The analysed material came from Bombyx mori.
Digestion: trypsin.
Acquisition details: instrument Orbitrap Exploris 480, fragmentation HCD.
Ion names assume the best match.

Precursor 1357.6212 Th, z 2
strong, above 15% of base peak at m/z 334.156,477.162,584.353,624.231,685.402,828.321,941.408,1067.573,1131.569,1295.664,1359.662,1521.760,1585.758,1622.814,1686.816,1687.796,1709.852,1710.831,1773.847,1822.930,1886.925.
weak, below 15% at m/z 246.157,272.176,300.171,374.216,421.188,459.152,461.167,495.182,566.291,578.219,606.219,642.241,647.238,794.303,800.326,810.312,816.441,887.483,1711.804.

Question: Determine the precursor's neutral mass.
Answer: 2713.228 Da, i.e. (m/z − 1.00728) × 2.

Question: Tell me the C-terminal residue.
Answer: Arginine, R.

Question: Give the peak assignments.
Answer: y2 at 246.157, int WL-CO at 272.176, int WL at 300.171, int FW at 334.156, y3 at 374.216, int SFW at 421.188, b4-H2O at 477.162, y5 at 584.353, b5-H2O at 624.231, b5 at 642.241, y6 at 685.402, a6 at 800.326, b6-H2O at 810.312, y7 at 816.441, b6 at 828.321, y8 at 887.483, b7 at 941.408, y10-CH4SO at 1067.573, y10 at 1131.569, y12-CH4SO at 1295.664, y12 at 1359.662, y14-CH4SO at 1521.760, y14 at 1585.758, y15-CH4SO at 1622.814, y15 at 1686.816, y16-CH4SO at 1709.852, y16 at 1773.847, y17-CH4SO at 1822.930, y17 at 1886.925

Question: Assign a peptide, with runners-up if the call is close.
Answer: EDYSFWLSTPEPMPM(ox)AMTPIQAR 99%

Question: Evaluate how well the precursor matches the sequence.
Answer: Taking 1357.6186 as the calculated m/z, the error equals +1.9 ppm.